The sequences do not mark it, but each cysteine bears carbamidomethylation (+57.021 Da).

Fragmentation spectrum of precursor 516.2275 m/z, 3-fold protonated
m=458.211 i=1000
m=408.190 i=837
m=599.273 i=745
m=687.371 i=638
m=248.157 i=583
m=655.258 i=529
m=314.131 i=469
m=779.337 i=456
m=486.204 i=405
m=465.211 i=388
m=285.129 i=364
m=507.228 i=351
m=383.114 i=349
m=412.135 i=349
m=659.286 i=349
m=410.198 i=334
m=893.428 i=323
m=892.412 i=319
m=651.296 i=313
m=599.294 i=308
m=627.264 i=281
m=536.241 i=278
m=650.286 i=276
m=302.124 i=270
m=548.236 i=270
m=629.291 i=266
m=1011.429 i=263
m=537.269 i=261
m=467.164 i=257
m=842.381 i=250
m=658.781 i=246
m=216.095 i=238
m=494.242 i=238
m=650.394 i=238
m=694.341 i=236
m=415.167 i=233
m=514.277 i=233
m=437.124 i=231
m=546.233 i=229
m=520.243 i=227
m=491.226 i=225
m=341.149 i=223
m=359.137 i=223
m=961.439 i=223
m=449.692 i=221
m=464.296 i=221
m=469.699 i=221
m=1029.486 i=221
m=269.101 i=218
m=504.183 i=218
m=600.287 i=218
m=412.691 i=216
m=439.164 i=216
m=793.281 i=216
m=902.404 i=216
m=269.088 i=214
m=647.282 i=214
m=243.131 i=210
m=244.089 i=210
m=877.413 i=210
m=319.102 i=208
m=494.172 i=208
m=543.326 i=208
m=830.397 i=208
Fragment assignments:
248.157	y2
408.190	y3
465.211	y4
536.241	y5
650.286	y6
779.337	y7
892.412	y8
1029.486	y9
655.258	b5
1011.429	b8
627.264	a5
Rank 1: WAN(-nh3)YHLENAGCTK (70%)

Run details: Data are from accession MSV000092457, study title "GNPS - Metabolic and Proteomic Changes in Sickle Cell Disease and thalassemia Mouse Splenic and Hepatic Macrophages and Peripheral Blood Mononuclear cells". Organism(s): Mus musculus. The sample: material: spleen macrophages; health: beta-thalassemia; genotype: Hbbth3/+ (heterozygous beta1/beta2 globin deletion). Peptides were generated by digestion with trypsin. Note that the instrument was timsTOF Pro 2.